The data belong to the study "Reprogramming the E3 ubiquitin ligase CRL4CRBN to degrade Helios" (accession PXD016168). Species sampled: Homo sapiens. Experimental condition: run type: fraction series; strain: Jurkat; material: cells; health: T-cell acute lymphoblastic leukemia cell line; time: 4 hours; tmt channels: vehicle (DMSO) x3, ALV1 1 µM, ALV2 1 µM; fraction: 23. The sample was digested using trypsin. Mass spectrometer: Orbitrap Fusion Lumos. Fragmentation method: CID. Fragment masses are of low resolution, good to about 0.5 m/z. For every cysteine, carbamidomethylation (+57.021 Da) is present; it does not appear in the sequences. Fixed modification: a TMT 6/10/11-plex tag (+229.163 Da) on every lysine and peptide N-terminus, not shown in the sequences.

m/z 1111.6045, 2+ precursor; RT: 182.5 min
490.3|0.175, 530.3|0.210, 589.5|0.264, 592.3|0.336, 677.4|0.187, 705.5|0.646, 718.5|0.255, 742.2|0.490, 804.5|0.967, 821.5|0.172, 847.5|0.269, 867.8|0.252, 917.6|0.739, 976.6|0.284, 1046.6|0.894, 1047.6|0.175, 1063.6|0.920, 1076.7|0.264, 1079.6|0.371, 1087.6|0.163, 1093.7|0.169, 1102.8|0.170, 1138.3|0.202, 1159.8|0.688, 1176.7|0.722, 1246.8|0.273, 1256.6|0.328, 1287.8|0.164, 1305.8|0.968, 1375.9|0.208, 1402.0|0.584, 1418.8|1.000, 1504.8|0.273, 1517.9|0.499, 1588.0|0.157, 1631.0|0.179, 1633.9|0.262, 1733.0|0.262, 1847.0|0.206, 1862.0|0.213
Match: MGSSLVIEISEEEVNK - 99%
PTMs: only the fixed ones
Calculated mass: 2221.1917 Da
Explained intensity: 78%
Backbone bonds with an ion: 13 of 15
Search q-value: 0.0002
Protein: Structural maintenance of chromosomes protein 4 (SMC4, Q9NTJ3)
Taxon: Homo sapiens
Observed mass: 2221.194 Da
Peak annotations: 1418.8 is y10; 1305.8 is y9; 804.5 is b6; 1063.6 is y7; 1046.6 is b8; 917.6 is b7; 1176.7 is y8; 1159.8 is b9; 705.5 is b5; 1517.9 is y11; 592.3 is b4; 976.6 is y6; 1246.8 is b10; 1504.8 is b12; 847.5 is y5; 589.5 is y3; 1733.0 is b14; 1633.9 is b13; 718.5 is y4; 1862.0 is y15; 1375.9 is b11; 1847.0 is b15; 677.4 is a5; 1631.0 is y12; 490.3 is y2; 1047.6 is b8 iso1; 1102.8 is precursor-H2O 2+; 1287.8 is y9-H2O